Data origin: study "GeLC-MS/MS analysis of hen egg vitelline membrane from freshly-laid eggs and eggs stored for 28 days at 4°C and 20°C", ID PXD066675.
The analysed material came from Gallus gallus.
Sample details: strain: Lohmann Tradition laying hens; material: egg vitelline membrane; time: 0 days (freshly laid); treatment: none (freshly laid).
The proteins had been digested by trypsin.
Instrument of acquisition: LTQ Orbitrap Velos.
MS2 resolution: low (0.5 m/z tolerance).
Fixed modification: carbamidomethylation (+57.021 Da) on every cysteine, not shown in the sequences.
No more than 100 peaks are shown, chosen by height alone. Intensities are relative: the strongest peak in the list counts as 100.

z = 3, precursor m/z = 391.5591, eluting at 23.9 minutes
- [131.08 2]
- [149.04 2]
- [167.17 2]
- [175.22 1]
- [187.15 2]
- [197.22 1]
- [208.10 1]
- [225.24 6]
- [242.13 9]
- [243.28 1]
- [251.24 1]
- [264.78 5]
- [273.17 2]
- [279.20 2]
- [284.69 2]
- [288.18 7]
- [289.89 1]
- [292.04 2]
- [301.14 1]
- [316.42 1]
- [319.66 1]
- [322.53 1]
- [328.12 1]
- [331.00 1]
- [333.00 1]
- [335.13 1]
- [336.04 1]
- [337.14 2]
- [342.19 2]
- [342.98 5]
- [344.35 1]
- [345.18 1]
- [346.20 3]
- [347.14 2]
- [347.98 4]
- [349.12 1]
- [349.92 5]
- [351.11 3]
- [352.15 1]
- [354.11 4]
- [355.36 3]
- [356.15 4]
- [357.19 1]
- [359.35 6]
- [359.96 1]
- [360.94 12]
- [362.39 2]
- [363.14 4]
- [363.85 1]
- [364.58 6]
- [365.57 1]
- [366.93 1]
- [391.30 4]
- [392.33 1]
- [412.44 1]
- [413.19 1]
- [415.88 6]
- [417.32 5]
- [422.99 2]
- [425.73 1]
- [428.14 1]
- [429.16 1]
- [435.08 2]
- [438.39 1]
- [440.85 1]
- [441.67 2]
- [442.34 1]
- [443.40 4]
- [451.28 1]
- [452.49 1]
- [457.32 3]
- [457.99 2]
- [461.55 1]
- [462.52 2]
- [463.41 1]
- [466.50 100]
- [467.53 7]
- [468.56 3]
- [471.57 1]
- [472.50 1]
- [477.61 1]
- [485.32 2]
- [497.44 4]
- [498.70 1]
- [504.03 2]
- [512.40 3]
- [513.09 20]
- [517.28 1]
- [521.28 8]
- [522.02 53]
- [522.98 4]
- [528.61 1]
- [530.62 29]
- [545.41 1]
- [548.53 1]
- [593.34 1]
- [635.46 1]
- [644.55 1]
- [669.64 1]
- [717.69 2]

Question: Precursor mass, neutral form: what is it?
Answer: From (m/z − 1.00728) × 3 we get 1171.655 Da.

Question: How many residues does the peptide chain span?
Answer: The peptide has 10 residues.

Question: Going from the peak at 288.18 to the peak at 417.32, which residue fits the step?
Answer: Delta = 129.14; match: glutamate (E) (residue mass 129.04).

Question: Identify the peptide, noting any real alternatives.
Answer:
- LQTLGDKELR (99%)

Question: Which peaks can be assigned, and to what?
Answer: b2 (242.13), y2 (288.18), y6++ (359.35), y7++ (415.88), y3 (417.32), b8++ (443.40), y8++ (466.50), b5 (513.09), y9++ (530.62)

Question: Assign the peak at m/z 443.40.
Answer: Assignment for m/z 443.40: b8++, i.e. the first 8 residues (LQTLGDKE), charge 2+.

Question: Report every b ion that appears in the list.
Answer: b2, b5 and b8.

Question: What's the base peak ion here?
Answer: Peak at m/z 466.50, assigned y8++: the last 8 residues (TLGDKELR), charge 2+.